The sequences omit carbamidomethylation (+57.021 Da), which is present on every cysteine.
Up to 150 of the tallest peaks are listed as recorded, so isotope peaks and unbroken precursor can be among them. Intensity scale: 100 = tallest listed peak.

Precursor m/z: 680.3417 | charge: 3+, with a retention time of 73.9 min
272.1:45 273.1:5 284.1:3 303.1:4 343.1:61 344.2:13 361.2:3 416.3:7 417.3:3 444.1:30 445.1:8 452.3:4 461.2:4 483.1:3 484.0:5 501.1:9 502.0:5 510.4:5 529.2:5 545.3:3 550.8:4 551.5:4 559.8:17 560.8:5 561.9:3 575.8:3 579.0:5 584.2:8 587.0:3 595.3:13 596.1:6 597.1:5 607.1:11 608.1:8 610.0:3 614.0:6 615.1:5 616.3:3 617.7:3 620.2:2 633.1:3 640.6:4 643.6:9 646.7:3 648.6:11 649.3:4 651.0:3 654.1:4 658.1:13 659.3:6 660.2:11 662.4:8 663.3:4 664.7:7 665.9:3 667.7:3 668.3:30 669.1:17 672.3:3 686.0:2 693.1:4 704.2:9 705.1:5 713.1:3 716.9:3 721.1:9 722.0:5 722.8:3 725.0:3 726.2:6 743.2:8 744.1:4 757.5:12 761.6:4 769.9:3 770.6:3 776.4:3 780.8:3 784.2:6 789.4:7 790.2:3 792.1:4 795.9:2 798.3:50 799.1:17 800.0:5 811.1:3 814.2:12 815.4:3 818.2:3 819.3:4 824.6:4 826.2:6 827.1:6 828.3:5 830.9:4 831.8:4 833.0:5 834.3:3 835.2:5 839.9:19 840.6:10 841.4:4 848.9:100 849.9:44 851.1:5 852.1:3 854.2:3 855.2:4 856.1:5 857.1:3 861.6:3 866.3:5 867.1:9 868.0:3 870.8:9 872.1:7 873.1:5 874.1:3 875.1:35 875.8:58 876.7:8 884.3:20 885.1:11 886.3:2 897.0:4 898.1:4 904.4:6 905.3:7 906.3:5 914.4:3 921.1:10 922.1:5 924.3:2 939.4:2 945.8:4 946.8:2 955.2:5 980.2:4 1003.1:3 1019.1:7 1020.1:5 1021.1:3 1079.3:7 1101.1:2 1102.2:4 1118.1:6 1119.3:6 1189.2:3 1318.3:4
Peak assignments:
| m/z | ion |
|---|---|
| 272.1 | y2 +PR |
| 343.1 | y3 +A |
| 444.1 | y4 +T |
| 607.1 | y5 +Y |
| 721.1 | y6 +N |
| 921.1 | y8 +AE |
| 648.6 | y11 2+ +EFV |
| 501.1 | b5 |
| 743.2 | b7 +LE |
| 559.8 | b10 2+ +EFV |
| 595.3 | b11 2+ +A |
| 660.2 | b12 2+ +E |
| 798.3 | b14 2+ +NY |
| 848.9 | b15 2+ +T |
| 884.3 | b16 2+ +A |
| 839.9 | b15-H2O 2+ |
| 875.1 | b16-H2O 2+ |
| 704.2 | y6-NH3 or y12-H2O 2+ |
| 445.1 | y4 M+1 |
| 722.0 | y6 M+1 |
| 744.1 | b7 M+1 |
| 922.1 | y8 M+1 |
Ranking:
1. LNSSVLEEFVAENYTAPR (confidence 90%)
Modifications: none
Molecular formula: C90H139N23O31
Error: +1.2 ppm
Bonds covered: 9 of 17
Neutral mass: 2038.003 Da
Residues the ladder does not order: L1-V5, L6-E7, E8-V10, P17-R18

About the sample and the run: Peptides were generated by digestion with trypsin. The method of fragmentation was CID. The fragment scans are low resolution (about ±0.5 m/z).